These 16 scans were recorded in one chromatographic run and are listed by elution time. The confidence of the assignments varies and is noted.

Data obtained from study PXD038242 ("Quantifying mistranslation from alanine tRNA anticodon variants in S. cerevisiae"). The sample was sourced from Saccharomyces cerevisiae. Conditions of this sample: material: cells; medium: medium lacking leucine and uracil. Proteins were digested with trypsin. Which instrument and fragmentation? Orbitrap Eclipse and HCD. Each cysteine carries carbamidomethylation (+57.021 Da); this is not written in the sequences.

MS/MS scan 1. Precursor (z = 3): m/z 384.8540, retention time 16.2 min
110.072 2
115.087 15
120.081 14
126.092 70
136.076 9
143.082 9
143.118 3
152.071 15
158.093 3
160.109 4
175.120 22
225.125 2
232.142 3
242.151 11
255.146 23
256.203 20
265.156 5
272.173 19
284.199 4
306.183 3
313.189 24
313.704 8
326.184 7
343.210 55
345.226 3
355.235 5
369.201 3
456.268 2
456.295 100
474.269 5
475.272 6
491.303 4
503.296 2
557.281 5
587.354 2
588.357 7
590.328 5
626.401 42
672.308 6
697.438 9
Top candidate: FK[Acetyl]YDSTHGR
Certainty: favoured, 70%
Labelled peaks: 175.12 [y_1], 232.14 [y_2], 369.20 [y_3], 557.28 [y_5], 672.31 [y_6], 158.09 [y_1-NH3], 110.07 [imm H], 120.08 [imm F], 126.09 [imm K(ac)-NH3], 136.08 [imm Y], 143.12 [imm K(ac)]

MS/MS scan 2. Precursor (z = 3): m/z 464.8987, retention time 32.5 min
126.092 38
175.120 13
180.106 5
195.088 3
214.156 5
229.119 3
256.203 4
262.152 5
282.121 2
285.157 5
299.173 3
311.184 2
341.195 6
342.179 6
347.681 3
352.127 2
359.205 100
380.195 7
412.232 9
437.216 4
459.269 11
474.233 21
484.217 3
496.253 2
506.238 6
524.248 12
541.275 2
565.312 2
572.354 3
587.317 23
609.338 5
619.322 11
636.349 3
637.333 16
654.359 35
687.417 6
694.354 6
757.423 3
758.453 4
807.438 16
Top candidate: NK[Acetyl]YEDEINK[Acetyl]R
Certainty: uncertain, 40%
Labelled peaks: 175.12 [y_1], 459.27 [y_3], 572.35 [y_4], 285.16 [b_2], 126.09 [imm K(ac)-NH3]

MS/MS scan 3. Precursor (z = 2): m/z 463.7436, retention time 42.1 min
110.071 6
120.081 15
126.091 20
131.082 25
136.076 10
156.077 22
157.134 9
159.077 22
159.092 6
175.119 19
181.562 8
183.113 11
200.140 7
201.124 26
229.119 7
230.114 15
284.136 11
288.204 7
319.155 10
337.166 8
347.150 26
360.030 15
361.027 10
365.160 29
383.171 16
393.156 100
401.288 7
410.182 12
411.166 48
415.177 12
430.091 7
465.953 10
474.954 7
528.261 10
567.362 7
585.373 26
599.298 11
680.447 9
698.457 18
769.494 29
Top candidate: EVVALMGAH
Certainty: probable, 95%
Labelled peaks: 156.08 [y_1], 284.14 [y_3], 415.18 [y_4], 528.26 [y_5], 599.30 [y_6], 229.12 [b_2], 201.12 [a_2], 110.07 [imm H]

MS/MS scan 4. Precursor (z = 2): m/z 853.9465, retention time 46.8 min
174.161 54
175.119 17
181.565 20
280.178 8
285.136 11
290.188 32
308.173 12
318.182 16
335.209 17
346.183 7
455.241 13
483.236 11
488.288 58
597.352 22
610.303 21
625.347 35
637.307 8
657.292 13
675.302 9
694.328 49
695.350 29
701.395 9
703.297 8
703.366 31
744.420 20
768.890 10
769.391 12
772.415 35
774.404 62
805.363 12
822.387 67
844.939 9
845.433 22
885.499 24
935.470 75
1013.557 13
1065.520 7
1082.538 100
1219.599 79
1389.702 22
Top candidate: K[Acetyl]FK[Acetyl]HFIQGGSFGNR
Certainty: probable, 90%
Labelled peaks: 175.12 [y_1], 346.18 [y_3], 637.31 [y_6], 694.33 [y_7], 822.39 [y_8], 935.47 [y_9], 1082.54 [y_10], 1219.60 [y_11], 610.30 [y_11^2], 1389.70 [y_12], 695.35 [y_12^2], 768.89 [y_13^2], 318.18 [b_2], 488.29 [b_3], 625.35 [b_4], 772.42 [b_5], 885.50 [b_6], 1013.56 [b_7], 805.36 [y_8-NH3], 1065.52 [y_10-NH3], 290.19 [a_2], 597.35 [a_4], 744.42 [a_5], 844.94 [precursor-H2O^2], 845.43 [precursor-NH3^2], 280.18 [int(K[Acetyl]H-CO)], 285.14 [int(HF)], 308.17 [int(K[Acetyl]H)], 455.24 [int(FK[Acetyl]H)], 769.39 [y_13^2 iso1]

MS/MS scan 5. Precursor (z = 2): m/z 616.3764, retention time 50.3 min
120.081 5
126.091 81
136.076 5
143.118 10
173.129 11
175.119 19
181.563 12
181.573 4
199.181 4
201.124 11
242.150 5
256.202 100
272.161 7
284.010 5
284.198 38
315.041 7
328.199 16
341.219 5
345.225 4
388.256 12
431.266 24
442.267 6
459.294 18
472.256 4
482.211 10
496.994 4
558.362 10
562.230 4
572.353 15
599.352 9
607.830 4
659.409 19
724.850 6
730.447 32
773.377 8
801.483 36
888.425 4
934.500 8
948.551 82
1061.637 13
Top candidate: K[Acetyl]LFAATVAK[Acetyl]AK
Certainty: favoured, 70%
Other contenders: K[Acetyl]LFAATVAKAK[Acetyl] (outside chance, 20%)
Too few site-determining ions to place the modification firmly.
Labelled peaks for the leading candidate: 388.26 [y_3], 459.29 [y_4], 558.36 [y_5], 659.41 [y_6], 730.45 [y_7], 801.48 [y_8], 948.55 [y_9], 1061.64 [y_10], 284.20 [b_2], 431.27 [b_3], 201.12 [y_2-NH3], 442.27 [y_4-NH3], 143.12 [a_1], 256.20 [a_2], 242.15 [int(AK[Acetyl])], 272.16 [int(ATV)], 341.22 [int(VAK[Acetyl])], 120.08 [imm F], 126.09 [imm K(ac)-NH3]

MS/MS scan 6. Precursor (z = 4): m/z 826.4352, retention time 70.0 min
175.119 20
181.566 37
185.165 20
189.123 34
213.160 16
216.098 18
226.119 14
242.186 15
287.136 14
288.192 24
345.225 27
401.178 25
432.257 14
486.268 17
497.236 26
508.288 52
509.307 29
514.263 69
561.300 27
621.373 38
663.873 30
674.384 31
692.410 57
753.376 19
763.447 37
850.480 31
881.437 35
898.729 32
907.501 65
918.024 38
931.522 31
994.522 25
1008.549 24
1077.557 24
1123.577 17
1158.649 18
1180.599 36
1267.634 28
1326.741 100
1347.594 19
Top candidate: TNANLPEGEK[Acetyl]K[Acetyl]QITVVGATSGDTGSAAIYGLR
Certainty: probable, 85%
Labelled peaks: 175.12 [y_1], 345.23 [y_3], 508.29 [y_4], 621.37 [y_5], 692.41 [y_6], 763.45 [y_7], 850.48 [y_8], 907.50 [y_9], 1008.55 [y_10], 1123.58 [y_11], 1180.60 [y_12], 1267.63 [y_13], 216.10 [b_2], 287.14 [b_3], 401.18 [b_4], 514.26 [b_5], 497.24 [b_5-NH3], 486.27 [a_5], 753.38 [int(PEGEK[Acetyl]K[Acetyl])]

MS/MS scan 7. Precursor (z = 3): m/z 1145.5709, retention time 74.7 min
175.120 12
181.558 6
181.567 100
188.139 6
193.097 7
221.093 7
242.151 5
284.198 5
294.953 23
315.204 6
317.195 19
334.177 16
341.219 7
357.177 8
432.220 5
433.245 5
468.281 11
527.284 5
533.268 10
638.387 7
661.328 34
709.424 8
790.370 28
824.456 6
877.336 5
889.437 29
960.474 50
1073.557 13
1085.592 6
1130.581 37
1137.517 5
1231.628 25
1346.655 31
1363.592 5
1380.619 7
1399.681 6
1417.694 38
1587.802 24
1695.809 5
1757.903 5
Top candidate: GYLVAM[Oxidation]TGDGVNDAPSLK[Acetyl]K[Acetyl]ADTGIAVEGATDAAR
Certainty: probable, 90%
Labelled peaks: 175.12 [y_1], 317.20 [y_3], 432.22 [y_4], 533.27 [y_5], 661.33 [y_7], 790.37 [y_8], 889.44 [y_9], 960.47 [y_10], 1073.56 [y_11], 1130.58 [y_12], 1231.63 [y_13], 1346.66 [y_14], 1417.69 [y_15], 1587.80 [y_16], 1757.90 [y_17], 221.09 [b_2], 334.18 [b_3], 433.25 [b_4], 1380.62 [b_14], 1399.68 [y_15-H2O], 1363.59 [b_14-NH3], 193.10 [a_2], 242.15 [int(K[Acetyl]A)], 284.20 [int(LK[Acetyl])], 341.22 [int(K[Acetyl]K[Acetyl])], 357.18 [int(K[Acetyl]AD)], 468.28 [int(PSLK[Acetyl])], 527.28 [int(K[Acetyl]K[Acetyl]AD)], 638.39 [int(PSLK[Acetyl]K[Acetyl])], 709.42 [int(PSLK[Acetyl]K[Acetyl]A)]

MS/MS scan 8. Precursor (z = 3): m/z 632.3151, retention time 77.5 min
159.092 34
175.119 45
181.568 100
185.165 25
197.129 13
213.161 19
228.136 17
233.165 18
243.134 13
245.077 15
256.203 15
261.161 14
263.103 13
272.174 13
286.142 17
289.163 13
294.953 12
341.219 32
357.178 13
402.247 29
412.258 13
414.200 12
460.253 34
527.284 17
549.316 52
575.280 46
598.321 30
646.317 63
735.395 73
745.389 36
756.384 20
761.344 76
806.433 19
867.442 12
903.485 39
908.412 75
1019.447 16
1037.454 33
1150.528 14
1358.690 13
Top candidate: ADK[Acetyl]GIAFLEFDADK[Acetyl]DR
Certainty: probable, 85%
Labelled peaks: 175.12 [y_1], 460.25 [y_3], 575.28 [y_4], 646.32 [y_5], 761.34 [y_6], 908.41 [y_7], 1037.45 [y_8], 357.18 [b_3], 414.20 [b_4], 527.28 [b_5], 598.32 [b_6], 745.39 [b_7], 1019.45 [y_8-H2O], 228.14 [int(K[Acetyl]G)], 233.17 [int(FL-CO)], 243.13 [int(LE)], 261.16 [int(FL)], 263.10 [int(FD)], 286.14 [int(DK[Acetyl])], 341.22 [int(K[Acetyl]GI)], 412.26 [int(K[Acetyl]GIA)]

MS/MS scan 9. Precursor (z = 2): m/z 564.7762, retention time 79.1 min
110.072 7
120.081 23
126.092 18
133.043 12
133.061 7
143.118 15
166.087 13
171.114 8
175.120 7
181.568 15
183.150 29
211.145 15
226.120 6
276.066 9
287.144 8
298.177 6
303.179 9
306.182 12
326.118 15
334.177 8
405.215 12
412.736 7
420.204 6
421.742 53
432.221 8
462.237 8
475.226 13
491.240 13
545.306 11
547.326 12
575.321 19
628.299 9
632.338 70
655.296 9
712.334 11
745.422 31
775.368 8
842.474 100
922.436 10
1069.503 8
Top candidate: K[Acetyl]YAGILDCF
Certainty: probable, 95%
Labelled peaks: 166.09 [y_1], 326.12 [y_2], 334.18 [b_2], 405.22 [b_3], 462.24 [b_4], 575.32 [b_5], 143.12 [a_1], 306.18 [a_2], 547.33 [a_5], 120.08 [imm F], 126.09 [imm K(ac)-NH3], 133.04 [imm C(cam)]

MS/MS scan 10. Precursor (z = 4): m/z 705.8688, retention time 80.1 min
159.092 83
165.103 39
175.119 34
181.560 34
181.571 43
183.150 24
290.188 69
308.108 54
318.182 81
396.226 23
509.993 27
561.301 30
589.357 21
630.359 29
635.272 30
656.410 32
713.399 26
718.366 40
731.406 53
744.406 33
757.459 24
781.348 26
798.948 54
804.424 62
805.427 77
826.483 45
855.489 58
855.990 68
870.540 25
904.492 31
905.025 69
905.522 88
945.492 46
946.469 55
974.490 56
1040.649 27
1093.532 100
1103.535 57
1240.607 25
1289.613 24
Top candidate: ATDVM[Oxidation]LAGK[Acetyl]VAVVAGYGDVGK[Acetyl]GCAAALR
Certainty: outside chance, 30%
Labelled peaks: 175.12 [y_1], 718.37 [y_7], 945.49 [y_9]

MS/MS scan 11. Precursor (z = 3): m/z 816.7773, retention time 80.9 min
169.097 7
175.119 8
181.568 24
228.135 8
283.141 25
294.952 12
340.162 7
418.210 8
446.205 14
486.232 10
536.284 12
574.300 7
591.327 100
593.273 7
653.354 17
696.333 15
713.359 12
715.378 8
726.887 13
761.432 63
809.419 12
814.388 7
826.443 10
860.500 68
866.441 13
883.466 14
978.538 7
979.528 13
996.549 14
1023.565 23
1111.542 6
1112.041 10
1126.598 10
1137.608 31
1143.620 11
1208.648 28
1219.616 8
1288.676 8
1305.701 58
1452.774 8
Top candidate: GK[Acetyl]SNNK[Acetyl]IGIFPANYVK[Acetyl]PAFTR
Certainty: probable, 85%
Labelled peaks: 175.12 [y_1], 591.33 [y_5], 761.43 [y_6], 860.50 [y_7], 1023.57 [y_8], 1137.61 [y_9], 1208.65 [y_10], 1305.70 [y_11], 653.35 [y_11^2], 1452.77 [y_12], 726.89 [y_12^2], 228.14 [b_2], 713.36 [b_6], 826.44 [b_7], 883.47 [b_8], 996.55 [b_9], 1143.62 [b_10], 574.30 [y_5-NH3], 1288.68 [y_11-NH3], 696.33 [b_6-NH3], 809.42 [b_7-NH3], 866.44 [b_8-NH3], 978.54 [b_9-H2O], 979.53 [b_9-NH3], 1126.60 [b_10-NH3], 169.10 [int(PA)], 283.14 [int(PAN)], 446.21 [int(PANY)], 486.23 [int(K[Acetyl]SNN)], 715.38 [int(PANYVK[Acetyl])]

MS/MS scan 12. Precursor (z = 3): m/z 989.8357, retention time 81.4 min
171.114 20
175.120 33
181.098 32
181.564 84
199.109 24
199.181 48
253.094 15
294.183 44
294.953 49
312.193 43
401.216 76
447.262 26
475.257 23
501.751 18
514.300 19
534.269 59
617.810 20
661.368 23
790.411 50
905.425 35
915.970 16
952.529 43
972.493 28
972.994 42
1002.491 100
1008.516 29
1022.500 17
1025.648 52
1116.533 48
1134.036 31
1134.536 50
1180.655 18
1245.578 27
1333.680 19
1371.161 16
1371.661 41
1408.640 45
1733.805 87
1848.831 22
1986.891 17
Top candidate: LIPTLYPALHDPEVYENPDEFIPER
Certainty: secure, 99%
Labelled peaks: 175.12 [y_1], 401.22 [y_3], 514.30 [y_4], 661.37 [y_5], 790.41 [y_6], 1002.49 [y_8], 501.75 [y_8^2], 1116.53 [y_9], 1245.58 [y_10], 1408.64 [y_11], 1733.81 [y_14], 1848.83 [y_15], 1134.04 [y_19^2], 1371.16 [y_23^2], 199.18 [a_2], 171.11 [int(PT-CO)], 181.10 [int(PT-H2O)], 199.11 [int(PT)], 253.09 [int(HD)], 294.18 [int(IPT-H2O)], 312.19 [int(IPT)], 475.26 [int(PTLY)], 534.27 [int(PALHD)], 1134.54 [y_19^2 iso1], 1371.66 [y_23^2 iso1]

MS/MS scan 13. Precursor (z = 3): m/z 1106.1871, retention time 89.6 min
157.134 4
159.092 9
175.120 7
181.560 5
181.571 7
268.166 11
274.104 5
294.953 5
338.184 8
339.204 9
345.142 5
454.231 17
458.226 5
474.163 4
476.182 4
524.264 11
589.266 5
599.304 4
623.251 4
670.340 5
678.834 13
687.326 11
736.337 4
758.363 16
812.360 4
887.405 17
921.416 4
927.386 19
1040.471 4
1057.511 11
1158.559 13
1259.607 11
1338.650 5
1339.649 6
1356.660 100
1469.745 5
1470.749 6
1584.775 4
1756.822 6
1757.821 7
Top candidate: AISDAMFANPK[Acetyl]ADWGDDIPTTK[Acetyl]EAYWYR
Certainty: probable, 90%
Labelled peaks: 175.12 [y_1], 338.18 [y_2], 524.26 [y_3], 687.33 [y_4], 758.36 [y_5], 887.41 [y_6], 1057.51 [y_7], 1158.56 [y_8], 1356.66 [y_10], 678.83 [y_10^2], 1469.75 [y_11], 1584.78 [y_12], 1756.82 [y_14], 458.23 [b_5], 589.27 [b_6], 736.34 [b_7], 921.42 [b_9], 1259.61 [b_12], 1338.65 [y_10-H2O], 157.13 [a_2], 268.17 [int(PK[Acetyl])], 274.10 [int(SDA)], 339.20 [int(PK[Acetyl]A)], 454.23 [int(PK[Acetyl]AD)], 474.16 [int(DWGD)], 599.30 [int(PTTK[Acetyl]E)], 670.34 [int(PTTK[Acetyl]EA)], 159.09 [imm W], 1339.65 [y_10-H2O iso1], 1470.75 [y_11 iso1], 1757.82 [y_14 iso1]

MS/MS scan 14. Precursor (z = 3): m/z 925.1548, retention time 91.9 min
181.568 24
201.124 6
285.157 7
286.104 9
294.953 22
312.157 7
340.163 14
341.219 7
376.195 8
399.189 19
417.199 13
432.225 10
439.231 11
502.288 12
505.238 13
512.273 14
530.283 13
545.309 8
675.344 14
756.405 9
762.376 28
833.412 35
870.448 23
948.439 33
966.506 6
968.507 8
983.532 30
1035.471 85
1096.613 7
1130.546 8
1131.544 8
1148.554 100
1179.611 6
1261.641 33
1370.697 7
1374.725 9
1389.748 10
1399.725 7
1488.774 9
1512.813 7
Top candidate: LSESLPNQVFK[Acetyl]NLILSDASK[Acetyl]ENSR
Certainty: probable, 90%
Labelled peaks: 376.20 [y_3], 505.24 [y_4], 675.34 [y_5], 762.38 [y_6], 833.41 [y_7], 948.44 [y_8], 1035.47 [y_9], 1148.55 [y_10], 1261.64 [y_11], 1374.73 [y_12], 1488.77 [y_13], 201.12 [b_2], 417.20 [b_4], 530.28 [b_5], 968.51 [b_9], 1399.73 [b_12], 1512.81 [b_13], 1130.55 [y_10-H2O], 312.16 [b_3-H2O], 399.19 [b_4-H2O], 512.27 [b_5-H2O], 502.29 [a_5], 285.16 [int(K[Acetyl]N)], 340.16 [int(PNQ)], 341.22 [int(NLI)], 432.23 [int(FK[Acetyl]N)], 439.23 [int(PNQV)], 545.31 [int(QVFK[Acetyl])], 756.41 [int(PNQVFK[Acetyl])], 1131.54 [y_10-H2O iso1]

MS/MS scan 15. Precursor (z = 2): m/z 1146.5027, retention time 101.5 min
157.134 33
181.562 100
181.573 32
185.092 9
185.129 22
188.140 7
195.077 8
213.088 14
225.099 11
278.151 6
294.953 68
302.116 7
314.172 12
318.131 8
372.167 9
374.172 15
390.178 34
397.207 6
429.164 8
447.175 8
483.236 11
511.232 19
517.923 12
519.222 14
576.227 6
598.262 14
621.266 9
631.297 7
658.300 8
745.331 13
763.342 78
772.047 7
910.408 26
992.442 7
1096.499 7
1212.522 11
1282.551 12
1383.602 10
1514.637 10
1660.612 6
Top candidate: AIETTDFMTADWFPFEHSF
Certainty: secure, 99%
Labelled peaks: 390.18 [y_3], 519.22 [y_4], 763.34 [y_6], 910.41 [y_7], 1096.50 [y_8], 1282.55 [y_10], 1383.60 [y_11], 1514.64 [y_12], 185.13 [b_2], 314.17 [b_3], 631.30 [b_6], 372.17 [y_3-H2O], 745.33 [y_6-H2O], 397.21 [b_4-H2O], 992.44 [b_9-H2O], 157.13 [a_2], 225.10 [int(HS)], 302.12 [int(DW)], 318.13 [int(TTD)], 374.17 [int(PFE)], 447.18 [int(ETTD)], 511.23 [int(PFEH)], 598.26 [int(PFEHS)]

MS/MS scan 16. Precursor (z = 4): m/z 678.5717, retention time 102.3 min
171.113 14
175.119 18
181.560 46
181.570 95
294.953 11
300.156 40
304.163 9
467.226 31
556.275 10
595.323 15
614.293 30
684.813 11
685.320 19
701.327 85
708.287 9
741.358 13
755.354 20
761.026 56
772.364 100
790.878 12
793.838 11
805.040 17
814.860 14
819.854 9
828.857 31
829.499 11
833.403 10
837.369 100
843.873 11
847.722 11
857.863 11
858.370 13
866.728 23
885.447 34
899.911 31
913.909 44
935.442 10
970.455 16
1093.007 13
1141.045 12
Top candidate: LGEMPADQGFPAY[Phospho]LGAKLASFYER
Certainty: secure, 98%
Labelled peaks: 175.12 [y_1], 304.16 [y_2], 467.23 [y_3], 614.29 [y_4], 701.33 [y_5], 772.36 [y_6], 885.45 [y_7], 833.40 [y_14^2], 935.44 [y_16^2], 1141.05 [y_20^2], 761.03 [y_20^3], 847.72 [y_22^3], 866.73 [y_23^3], 171.11 [b_2], 300.16 [b_3], 913.91 [b_17^2], 970.46 [b_18^2]